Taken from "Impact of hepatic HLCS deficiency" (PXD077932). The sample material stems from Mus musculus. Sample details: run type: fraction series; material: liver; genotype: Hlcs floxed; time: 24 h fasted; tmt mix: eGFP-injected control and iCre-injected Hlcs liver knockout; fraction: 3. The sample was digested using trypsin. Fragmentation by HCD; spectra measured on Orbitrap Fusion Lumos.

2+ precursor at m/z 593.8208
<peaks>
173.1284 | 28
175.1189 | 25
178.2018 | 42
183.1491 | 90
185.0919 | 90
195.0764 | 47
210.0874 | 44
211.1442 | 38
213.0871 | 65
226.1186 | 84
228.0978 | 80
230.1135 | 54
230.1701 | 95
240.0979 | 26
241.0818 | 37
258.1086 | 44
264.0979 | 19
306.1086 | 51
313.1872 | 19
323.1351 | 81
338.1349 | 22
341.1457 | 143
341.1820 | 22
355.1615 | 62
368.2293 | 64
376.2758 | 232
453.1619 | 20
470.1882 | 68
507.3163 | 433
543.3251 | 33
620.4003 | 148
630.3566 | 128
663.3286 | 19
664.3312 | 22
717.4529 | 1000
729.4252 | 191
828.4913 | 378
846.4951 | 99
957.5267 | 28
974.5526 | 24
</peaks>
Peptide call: DPQEPIMK[TMT6plex]
Est. probability: 0.99
Modifications: a TMT 6/10/11-plex tag on K8 | Explained intensity: 80% | Organism: Mus musculus | Measured neutral mass: 1185.627 Da | Order taken from the database: D1-P2
Peaks accounted for:
<peaks>
173.1284 | 28 = unknown
175.1189 | 25 = unknown
178.2018 | 42 = unknown
183.1491 | 90 = internal PI-CO
185.0919 | 90 = a2
195.0764 | 47 = b2-H2O
210.0874 | 44 = unknown
211.1442 | 38 = internal PI
213.0871 | 65 = b2
226.1186 | 84 = internal PQ
228.0978 | 80 = unknown
230.1135 | 54 = internal QE-CO
230.1701 | 95 = tag ion
240.0979 | 26 = internal QE-H2O
241.0818 | 37 = unknown
258.1086 | 44 = internal QE
264.0979 | 19 = unknown
306.1086 | 51 = unknown
313.1872 | 19 = unknown
323.1351 | 81 = b3-H2O
338.1349 | 22 = unknown
341.1457 | 143 = b3
341.1820 | 22 = unknown
355.1615 | 62 = internal PQE
368.2293 | 64 = unknown
376.2758 | 232 = y1
453.1619 | 20 = b4-NH3
470.1882 | 68 = b4
507.3163 | 433 = y2
543.3251 | 33 = unknown
620.4003 | 148 = y3
630.3566 | 128 = unknown
663.3286 | 19 = unknown
664.3312 | 22 = unknown
717.4529 | 1000 = y4
729.4252 | 191 = unknown
828.4913 | 378 = y5-H2O
846.4951 | 99 = y5
957.5267 | 28 = y6-NH3
974.5526 | 24 = y6
</peaks>